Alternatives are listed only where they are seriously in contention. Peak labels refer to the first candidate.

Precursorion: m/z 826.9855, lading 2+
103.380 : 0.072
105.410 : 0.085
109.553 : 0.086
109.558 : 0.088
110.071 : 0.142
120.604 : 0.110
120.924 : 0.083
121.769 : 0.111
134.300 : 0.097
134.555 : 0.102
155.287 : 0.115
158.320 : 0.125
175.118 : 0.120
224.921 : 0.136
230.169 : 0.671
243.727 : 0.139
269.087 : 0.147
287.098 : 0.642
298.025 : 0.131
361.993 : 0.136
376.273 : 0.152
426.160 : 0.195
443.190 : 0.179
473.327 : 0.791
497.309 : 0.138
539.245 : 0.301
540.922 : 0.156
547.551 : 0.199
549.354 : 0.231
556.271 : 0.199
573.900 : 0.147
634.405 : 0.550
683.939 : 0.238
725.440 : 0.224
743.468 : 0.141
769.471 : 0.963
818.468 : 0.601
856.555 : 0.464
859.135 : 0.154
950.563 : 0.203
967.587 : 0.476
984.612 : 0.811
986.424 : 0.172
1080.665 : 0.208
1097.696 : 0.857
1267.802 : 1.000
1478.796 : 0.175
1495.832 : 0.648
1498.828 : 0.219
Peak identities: whole tag = 230.169, b3-H2O = 269.087, b3 = 287.098, y1 = 376.273, b5-NH3 = 426.160, b5 = 443.190, y2 = 473.327, b6-NH3 = 539.245, y7^2 = 549.354, b6 = 556.271, y9^2 = 634.405, y10^2 = 683.939, y4 = 743.468, y12^2 = 769.471, precursor-NH3^2 = 818.468, y5 = 856.555, y6-NH3 = 967.587, y6 = 984.612, y7-NH3 = 1080.665, y7 = 1097.696, y9 = 1267.802
Proposed peptides: {"DGNVGLIQLNRPK[+229.1629]": "99%"}
Modified residues: a TMT 6/10/11-plex tag on K13
Molecular formula: C69[13C]4H126N21[15N]O21
Intensity explained: 69%
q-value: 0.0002
Protein match: Enoyl-CoA hydratase, mitochondrial (A0ABI7X9J1)

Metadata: This sample is of Felis catus origin. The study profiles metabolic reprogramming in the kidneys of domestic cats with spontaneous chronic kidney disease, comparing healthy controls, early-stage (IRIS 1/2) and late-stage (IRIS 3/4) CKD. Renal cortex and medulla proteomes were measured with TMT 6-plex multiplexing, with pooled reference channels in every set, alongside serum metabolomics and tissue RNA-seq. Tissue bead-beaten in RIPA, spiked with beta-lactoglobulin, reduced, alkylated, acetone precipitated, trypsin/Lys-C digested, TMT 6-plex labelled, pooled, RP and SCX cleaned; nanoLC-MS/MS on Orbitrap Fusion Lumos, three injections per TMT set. Protease used: trypsin. Instrument used: Orbitrap Fusion Lumos.